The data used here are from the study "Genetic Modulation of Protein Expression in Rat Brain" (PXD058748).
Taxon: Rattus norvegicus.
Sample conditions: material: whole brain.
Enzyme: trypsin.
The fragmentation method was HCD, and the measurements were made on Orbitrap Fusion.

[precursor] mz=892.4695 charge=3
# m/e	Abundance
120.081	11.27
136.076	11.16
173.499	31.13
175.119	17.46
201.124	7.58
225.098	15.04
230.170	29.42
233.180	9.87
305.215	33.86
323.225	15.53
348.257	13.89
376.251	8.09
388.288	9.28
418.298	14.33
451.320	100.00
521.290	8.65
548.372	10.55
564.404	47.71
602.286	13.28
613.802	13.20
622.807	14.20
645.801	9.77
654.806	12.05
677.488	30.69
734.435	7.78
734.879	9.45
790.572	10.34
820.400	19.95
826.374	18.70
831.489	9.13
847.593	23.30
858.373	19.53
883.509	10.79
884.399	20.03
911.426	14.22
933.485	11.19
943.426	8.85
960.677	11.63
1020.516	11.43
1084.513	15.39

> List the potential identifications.
[TMTpro]-TDM[Oxidation]TDISHSYEDLGLLLK[TMTpro]
Confidence: probable

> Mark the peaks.
y1 at 451.320, y2 at 564.404, y3 at 677.488, y4 at 790.572, y5 at 847.593, y6 at 960.677, b2 at 521.290, b5 at 884.399, b7 at 1084.513, b9²⁺ at 654.806, b12²⁺ at 858.373, b14²⁺ at 943.426, b5-CH4SO at 820.400, b6-CH4SO at 933.485, b7-CH4SO at 1020.516, b8-H2O²⁺ at 602.286, b9-H2O²⁺ at 645.801, internal-IS at 201.124, internal-SH at 225.098, imm(Y) at 136.076, tag ion at 305.215

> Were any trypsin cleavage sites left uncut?
Zero.